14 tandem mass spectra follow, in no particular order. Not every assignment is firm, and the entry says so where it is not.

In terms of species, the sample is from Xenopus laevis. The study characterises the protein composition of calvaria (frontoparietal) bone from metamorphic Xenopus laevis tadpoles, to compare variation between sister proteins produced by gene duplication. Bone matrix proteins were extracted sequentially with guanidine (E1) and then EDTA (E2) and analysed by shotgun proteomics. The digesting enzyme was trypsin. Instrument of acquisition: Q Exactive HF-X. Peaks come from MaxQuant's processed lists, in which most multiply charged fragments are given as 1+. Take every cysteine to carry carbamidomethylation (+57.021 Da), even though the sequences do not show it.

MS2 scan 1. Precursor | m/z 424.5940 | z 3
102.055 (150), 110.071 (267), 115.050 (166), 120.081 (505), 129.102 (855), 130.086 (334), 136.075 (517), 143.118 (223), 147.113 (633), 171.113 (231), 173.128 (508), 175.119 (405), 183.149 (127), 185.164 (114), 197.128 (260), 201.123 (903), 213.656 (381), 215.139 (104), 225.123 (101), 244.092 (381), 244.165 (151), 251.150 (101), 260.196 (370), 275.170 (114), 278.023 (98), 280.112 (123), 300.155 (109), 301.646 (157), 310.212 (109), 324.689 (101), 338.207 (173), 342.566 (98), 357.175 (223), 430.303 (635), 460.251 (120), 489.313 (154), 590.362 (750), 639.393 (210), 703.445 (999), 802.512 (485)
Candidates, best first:
* LGGELVITSVKR	0.99
Intensity explained: 33%
Peak identities:
175.119  y1 +R
489.313  y4 +SVK
590.362  y5 +T
703.445  y6 +I
802.512  y7 +V
171.113  b2 +LG
357.175  b4 +GE
143.118  a2
244.092  internal-GGE
300.155  internal-GEL
102.055  immonium E

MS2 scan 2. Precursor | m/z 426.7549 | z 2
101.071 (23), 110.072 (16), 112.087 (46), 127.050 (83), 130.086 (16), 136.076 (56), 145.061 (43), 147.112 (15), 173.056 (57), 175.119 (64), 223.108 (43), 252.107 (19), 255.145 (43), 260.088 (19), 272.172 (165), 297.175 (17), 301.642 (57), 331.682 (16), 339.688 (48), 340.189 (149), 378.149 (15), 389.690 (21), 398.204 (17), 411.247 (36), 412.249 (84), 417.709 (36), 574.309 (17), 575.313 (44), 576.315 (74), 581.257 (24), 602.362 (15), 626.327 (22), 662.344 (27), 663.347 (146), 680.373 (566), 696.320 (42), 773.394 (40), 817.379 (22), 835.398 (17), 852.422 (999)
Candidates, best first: unidentified

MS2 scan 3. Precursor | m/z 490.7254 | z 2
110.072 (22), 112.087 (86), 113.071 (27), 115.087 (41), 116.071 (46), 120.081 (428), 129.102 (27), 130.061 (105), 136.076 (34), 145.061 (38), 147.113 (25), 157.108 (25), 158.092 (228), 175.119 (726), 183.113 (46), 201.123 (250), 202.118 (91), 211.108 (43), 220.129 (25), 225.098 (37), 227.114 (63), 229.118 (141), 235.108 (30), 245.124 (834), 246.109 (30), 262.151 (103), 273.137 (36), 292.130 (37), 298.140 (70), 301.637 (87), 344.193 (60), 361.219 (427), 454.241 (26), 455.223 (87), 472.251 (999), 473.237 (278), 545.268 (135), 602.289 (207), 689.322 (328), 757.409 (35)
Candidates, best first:
* SGFSGPSGER	0.80
Peak identities:
175.119  y1 +R
545.268  y5
273.137  y5++
602.289  y6 +G
689.322  y7 +S
145.061  b2 +SG
292.130  b3 +F
157.108  y1-H2O
158.092  y1-NH3
112.087  immonium R-NH3
120.081  immonium F

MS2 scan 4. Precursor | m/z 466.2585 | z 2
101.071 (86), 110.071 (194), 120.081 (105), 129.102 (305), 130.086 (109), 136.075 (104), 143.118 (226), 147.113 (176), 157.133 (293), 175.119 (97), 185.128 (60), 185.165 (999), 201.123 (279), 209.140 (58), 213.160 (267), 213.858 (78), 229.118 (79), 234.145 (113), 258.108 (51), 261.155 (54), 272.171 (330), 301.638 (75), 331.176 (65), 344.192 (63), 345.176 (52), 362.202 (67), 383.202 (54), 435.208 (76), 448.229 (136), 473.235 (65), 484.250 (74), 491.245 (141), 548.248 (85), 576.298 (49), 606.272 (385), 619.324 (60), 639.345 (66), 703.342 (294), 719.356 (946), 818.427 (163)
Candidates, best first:
* LVIDEQSK	0.99
Intensity explained: 62%
Peak identities:
147.113  y1 +K
234.145  y2 +S
362.202  y3 +Q
491.245  y4 +E
606.272  y5 +D
719.356  y6 +I
818.427  y7 +V
213.160  b2 +LV
129.102  y1-H2O
130.086  y1-NH3
344.192  y3-H2O
345.176  y3-NH3
473.235  y4-H2O
185.165  a2
201.123  internal-ID-CO
229.118  internal-ID
258.108  internal-EQ
101.071  immonium Q

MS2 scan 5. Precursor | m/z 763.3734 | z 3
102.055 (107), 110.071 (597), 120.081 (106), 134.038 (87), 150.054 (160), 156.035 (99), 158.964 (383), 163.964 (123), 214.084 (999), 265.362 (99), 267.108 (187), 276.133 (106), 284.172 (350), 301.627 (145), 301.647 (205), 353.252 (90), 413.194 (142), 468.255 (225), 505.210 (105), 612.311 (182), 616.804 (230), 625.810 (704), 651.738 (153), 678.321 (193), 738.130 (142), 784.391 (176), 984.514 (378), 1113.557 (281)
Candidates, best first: no confident match

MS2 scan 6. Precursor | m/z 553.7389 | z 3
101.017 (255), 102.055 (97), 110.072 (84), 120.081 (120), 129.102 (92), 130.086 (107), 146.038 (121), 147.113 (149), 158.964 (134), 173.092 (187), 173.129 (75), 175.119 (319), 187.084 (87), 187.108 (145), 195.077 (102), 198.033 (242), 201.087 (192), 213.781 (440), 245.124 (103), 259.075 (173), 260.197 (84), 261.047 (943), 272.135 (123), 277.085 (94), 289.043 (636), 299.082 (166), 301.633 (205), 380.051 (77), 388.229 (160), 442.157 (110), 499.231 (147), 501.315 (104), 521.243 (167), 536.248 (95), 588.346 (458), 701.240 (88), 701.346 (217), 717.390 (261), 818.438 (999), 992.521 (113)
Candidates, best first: no peptide assigned

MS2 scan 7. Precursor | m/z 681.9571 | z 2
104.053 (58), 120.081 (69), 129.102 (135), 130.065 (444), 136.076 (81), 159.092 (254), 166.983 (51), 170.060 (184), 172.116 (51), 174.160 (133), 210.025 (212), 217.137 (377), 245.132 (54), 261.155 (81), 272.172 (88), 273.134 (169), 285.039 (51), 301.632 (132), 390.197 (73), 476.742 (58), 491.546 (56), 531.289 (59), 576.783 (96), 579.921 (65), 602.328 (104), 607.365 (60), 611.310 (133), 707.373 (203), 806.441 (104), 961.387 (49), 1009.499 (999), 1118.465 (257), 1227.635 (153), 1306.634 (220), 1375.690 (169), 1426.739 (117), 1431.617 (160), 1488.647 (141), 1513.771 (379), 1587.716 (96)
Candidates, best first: unassigned

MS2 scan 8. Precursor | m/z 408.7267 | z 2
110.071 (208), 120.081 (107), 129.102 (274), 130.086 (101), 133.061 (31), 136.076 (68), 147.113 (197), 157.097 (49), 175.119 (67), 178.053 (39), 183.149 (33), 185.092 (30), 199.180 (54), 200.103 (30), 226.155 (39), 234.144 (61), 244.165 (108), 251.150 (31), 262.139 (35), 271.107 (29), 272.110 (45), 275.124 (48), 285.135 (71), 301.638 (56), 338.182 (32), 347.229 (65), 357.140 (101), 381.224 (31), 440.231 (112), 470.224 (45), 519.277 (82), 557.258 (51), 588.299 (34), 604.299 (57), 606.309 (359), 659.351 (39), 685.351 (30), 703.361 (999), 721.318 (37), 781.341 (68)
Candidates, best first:
* IPSGDLSK	0.95
Intensity explained: 64% | Taxon: Xenopus laevis
Peak identities:
147.113  y1 +K
234.144  y2 +S
347.229  y3 +L
519.277  y5 +GD
606.309  y6 +S
703.361  y7 +P
470.224  b5
129.102  y1-H2O
130.086  y1-NH3
588.299  y6-H2O
685.351  y7-H2O
183.149  a2
157.097  internal-PS-CO
185.092  internal-PS
357.140  internal-PSGD
557.258  internal-PSGDLS

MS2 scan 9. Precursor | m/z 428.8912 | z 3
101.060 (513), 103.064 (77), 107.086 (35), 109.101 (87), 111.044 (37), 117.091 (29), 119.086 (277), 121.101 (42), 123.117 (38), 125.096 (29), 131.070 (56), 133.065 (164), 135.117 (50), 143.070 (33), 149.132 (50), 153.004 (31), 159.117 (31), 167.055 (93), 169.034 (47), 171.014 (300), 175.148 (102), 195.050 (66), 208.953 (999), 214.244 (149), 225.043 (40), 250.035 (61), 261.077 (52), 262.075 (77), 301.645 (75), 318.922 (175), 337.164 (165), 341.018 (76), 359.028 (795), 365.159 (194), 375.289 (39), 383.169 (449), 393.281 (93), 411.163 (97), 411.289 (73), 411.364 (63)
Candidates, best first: no confident match

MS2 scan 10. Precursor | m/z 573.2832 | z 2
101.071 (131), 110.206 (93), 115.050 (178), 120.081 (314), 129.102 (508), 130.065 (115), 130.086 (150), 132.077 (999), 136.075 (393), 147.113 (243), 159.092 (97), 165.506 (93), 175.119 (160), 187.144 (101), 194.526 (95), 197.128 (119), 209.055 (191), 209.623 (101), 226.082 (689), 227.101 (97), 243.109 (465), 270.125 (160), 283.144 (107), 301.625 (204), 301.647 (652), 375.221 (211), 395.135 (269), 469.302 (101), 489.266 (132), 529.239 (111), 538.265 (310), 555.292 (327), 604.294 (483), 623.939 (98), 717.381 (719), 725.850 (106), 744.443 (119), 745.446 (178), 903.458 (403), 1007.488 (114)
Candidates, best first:
* NQWIDNVEK	0.98
Intensity explained: 43% | Taxon: Xenopus laevis
Peak identities:
147.113  y1 +K
375.221  y3 +VE
489.266  y4 +N
604.294  y5 +D
717.381  y6 +I
903.458  y7 +W
243.109  b2 +NQ
129.102  y1-H2O
130.086  y1-NH3
226.082  b2-NH3
529.239  internal-WIDN
101.071  immonium Q
159.092  immonium W

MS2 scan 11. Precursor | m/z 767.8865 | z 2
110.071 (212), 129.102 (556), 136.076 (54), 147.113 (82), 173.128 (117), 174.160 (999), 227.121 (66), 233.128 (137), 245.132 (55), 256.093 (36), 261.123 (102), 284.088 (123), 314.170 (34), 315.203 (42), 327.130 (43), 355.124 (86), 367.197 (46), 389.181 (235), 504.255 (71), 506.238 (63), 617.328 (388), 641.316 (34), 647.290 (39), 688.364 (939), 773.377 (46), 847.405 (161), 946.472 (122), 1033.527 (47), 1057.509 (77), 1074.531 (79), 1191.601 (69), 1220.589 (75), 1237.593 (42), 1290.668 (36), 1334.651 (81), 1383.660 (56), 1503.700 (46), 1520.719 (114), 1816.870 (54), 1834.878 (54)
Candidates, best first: no confident match

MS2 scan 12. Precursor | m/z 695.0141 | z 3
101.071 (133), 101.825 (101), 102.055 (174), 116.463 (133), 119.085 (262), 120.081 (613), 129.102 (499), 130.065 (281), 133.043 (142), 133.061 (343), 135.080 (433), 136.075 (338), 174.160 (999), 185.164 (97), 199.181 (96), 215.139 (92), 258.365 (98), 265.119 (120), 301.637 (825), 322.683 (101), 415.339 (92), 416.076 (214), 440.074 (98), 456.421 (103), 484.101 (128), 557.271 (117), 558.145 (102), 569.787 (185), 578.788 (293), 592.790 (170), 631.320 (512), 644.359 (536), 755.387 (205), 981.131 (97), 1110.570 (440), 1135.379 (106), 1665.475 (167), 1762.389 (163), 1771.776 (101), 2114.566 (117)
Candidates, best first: none found

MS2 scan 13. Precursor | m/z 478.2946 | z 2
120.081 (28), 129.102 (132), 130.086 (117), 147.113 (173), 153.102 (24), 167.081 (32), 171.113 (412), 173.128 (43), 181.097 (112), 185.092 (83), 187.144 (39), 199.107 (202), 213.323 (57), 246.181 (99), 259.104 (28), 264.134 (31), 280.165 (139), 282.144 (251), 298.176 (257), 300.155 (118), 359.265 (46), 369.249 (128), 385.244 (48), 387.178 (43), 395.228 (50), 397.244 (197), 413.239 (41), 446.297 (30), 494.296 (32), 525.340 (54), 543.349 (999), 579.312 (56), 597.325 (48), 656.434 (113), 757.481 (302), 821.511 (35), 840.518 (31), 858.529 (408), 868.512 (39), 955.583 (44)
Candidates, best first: not identified

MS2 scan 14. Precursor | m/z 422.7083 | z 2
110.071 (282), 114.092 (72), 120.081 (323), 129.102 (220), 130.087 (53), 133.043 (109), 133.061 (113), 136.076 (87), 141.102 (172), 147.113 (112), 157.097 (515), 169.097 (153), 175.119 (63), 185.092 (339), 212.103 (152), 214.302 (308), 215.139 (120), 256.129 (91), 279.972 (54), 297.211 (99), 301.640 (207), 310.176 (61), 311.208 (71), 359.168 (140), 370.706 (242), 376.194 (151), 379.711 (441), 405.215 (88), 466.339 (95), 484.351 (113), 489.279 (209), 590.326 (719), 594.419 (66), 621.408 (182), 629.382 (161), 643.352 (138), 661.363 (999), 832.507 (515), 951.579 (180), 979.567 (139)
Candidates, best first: no peptide assigned